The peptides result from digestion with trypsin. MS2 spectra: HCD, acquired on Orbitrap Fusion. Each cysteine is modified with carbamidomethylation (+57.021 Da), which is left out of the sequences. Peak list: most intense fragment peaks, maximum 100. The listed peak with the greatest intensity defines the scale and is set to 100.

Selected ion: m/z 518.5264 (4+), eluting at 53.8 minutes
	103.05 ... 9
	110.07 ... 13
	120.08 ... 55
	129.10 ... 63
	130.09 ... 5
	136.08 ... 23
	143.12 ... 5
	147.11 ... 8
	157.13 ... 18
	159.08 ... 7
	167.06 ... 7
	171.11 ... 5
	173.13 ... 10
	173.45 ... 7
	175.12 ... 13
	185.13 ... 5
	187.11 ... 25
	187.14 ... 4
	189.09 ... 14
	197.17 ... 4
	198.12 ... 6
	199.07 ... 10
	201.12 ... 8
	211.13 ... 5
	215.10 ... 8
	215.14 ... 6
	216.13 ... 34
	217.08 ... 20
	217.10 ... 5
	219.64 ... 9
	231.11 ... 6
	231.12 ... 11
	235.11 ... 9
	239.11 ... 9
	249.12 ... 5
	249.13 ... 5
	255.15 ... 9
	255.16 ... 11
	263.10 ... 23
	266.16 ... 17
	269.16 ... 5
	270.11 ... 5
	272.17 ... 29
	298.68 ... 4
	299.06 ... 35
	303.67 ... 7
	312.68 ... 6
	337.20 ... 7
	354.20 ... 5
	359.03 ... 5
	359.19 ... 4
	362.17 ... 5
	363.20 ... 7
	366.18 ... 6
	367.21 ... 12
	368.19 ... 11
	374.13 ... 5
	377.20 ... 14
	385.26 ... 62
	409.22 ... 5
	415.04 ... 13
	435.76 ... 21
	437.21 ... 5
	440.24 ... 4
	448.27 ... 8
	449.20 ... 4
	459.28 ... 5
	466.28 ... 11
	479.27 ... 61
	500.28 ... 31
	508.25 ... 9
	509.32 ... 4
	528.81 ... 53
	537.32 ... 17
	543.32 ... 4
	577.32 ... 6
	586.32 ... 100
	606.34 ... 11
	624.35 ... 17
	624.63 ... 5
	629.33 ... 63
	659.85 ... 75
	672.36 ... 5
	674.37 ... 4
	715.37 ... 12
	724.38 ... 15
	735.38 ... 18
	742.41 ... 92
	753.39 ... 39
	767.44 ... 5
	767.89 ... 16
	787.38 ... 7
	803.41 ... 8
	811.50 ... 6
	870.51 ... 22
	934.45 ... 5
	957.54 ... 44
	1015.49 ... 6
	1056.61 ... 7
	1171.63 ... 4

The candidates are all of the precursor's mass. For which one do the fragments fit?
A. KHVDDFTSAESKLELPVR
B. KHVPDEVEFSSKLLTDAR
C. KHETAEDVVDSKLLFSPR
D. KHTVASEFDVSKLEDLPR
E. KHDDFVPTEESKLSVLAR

Which one? D, KHTVASEFDVSKLEDLPR. b and y ions matched to peaks: 2 for A, 4 for B, 3 for C, 30 for D and 3 for E.

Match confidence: 99%
Marked peaks: 586.32 -> y10^2; 742.41 -> y6; 659.85 -> y11^2; 629.33 -> y5; 385.26 -> y3; 479.27 -> y8^2; 120.08 -> immonium F; 528.81 -> y9^2; 957.54 -> y8; 753.39 -> b7; 216.13 -> int(SK); 500.28 -> y4; 272.17 -> y2; 187.11 -> int(VS); 263.10 -> int(FD); 870.51 -> y7; 435.76 -> y7^2; 217.08 -> int(SE); 735.38 -> b7-H2O; 266.16 -> b2; 624.35 -> b6; 537.32 -> b5; 767.89 -> y13^2; 724.38 -> y12^2; 189.09 -> int(SE-CO); 377.20 -> b7^2; 175.12 -> y1; 110.07 -> immonium H; 715.37 -> y12-H2O^2; 367.21 -> b3; 606.34 -> b6-H2O; 368.19 -> b7-H2O^2; 466.28 -> b4; 173.13 -> int(TV-CO); 199.07 -> int(SE-H2O); 255.15 -> y2-NH3; 235.11 -> int(FD-CO); 508.25 -> b9^2; 239.11 -> int(HT); 215.10 -> int(DV); 803.41 -> y14^2; 201.12 -> int(TV); 448.27 -> b4-H2O; 1056.61 -> y9; 303.67 -> b6-H2O^2; 159.08 -> int(AS); 577.32 -> y10-H2O^2; 1015.49 -> b9; 198.12 -> int(SK-H2O); 312.68 -> b6^2; 409.22 -> int(HTVA); 249.13 -> b2-NH3; 171.11 -> int(VA); 269.16 -> b5^2; 362.17 -> int(FDV); 143.12 -> int(VA-CO); 509.32 -> a5; 440.24 -> y11^3; 1171.63 -> y10; 449.20 -> int(FDVS)